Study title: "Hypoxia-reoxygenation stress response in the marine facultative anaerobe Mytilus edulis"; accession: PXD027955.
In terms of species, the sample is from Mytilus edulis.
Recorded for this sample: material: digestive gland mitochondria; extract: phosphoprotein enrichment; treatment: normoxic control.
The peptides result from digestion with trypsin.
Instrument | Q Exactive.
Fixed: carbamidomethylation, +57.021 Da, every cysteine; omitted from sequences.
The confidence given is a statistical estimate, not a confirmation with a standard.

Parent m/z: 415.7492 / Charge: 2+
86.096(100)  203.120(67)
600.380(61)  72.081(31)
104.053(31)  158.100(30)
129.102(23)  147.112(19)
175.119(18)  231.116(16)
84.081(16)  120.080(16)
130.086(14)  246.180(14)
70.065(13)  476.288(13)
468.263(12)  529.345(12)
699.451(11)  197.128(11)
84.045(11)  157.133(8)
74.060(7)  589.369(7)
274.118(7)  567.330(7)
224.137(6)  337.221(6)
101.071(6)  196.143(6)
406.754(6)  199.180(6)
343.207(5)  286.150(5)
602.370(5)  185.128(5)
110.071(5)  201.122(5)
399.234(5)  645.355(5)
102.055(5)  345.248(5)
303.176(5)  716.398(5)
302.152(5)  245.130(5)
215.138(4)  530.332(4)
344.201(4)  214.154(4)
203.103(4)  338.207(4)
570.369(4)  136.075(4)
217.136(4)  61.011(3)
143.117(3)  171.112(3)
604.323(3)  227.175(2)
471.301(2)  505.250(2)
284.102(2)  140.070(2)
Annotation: y1 +R = 175.119, y2 +Q = 303.176, y4 +LL = 529.345, y5 +A = 600.380, y6 +V = 699.451, b2 +MV = 231.116, b3 +A = 302.152, y2-NH3 = 286.150, y3-NH3 = 399.234, a2 = 203.120, internal VA-CO = 143.117, internal AL-CO = 157.133, internal VA = 171.112, internal AL = 185.128, internal LL-CO = 199.180, internal LL = 227.175, immonium V = 72.081, immonium Q-NH3 = 84.045, immonium L/I = 86.096, immonium Q = 101.071, immonium M = 104.053
Likeliest peptide: MVALLQR
Confidence in the match: firm
Molecular formula: C36H67N11O9S; Monoisotopic mass: 829.4844 Da; Error: -0.7 ppm; Backbone bonds with an ion: 5 of 6; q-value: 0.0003; Source protein: CTNNB1 (MEDL_30816, A0A8S3S9Q1); Taxon: Mytilus edulis